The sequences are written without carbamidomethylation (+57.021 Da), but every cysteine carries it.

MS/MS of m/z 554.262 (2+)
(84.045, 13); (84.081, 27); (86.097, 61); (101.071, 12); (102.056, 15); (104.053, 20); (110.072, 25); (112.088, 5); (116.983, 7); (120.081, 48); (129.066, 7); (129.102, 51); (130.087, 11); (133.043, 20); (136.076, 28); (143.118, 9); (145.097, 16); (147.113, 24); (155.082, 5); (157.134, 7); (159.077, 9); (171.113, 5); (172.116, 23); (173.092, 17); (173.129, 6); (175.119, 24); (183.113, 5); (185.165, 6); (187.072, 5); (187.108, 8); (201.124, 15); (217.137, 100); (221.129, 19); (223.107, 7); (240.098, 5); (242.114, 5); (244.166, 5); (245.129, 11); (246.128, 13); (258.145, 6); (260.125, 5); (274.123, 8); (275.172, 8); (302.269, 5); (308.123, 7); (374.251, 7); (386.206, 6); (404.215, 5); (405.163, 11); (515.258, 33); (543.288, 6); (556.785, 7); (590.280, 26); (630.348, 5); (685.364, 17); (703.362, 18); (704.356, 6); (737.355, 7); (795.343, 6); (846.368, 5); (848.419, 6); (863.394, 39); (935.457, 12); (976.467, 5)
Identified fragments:
- y1, 147.113
- y2, 275.172
- y3, 404.215
- y5, 590.280
- y6, 703.362
- y7, 863.394
- b2, 245.129
- b3, 405.163
- y1-H2O, 129.102
- y1-NH3, 130.087
- y2-NH3, 258.145
- y3-H2O, 386.206
- y7-NH3, 846.368
- a2, 217.137
- immonium E-H2O, 84.045
- immonium K-NH3, 84.081
- immonium L/I, 86.097
- immonium Q, 101.071
- immonium E, 102.056
- immonium M, 104.053
- immonium C(cam), 133.043
Candidate peptides:
* MICLGEEQK, 99%
Modifications: only the fixed ones
Share of listed intensity explained: 50%
Bond coverage: 6 of 8
Organism: Ectocarpus siliculosus

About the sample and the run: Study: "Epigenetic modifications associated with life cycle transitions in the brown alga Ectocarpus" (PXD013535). Sample from Ectocarpus siliculosus. Conditions of this sample: strain: Ec32; material: histones from isolated nuclei; extract: acid-extracted histones, SDS-PAGE gel band, protease digest. The proteins underwent trypsin digestion. MS/MS on Q Exactive HF-X, fragmentation by HCD.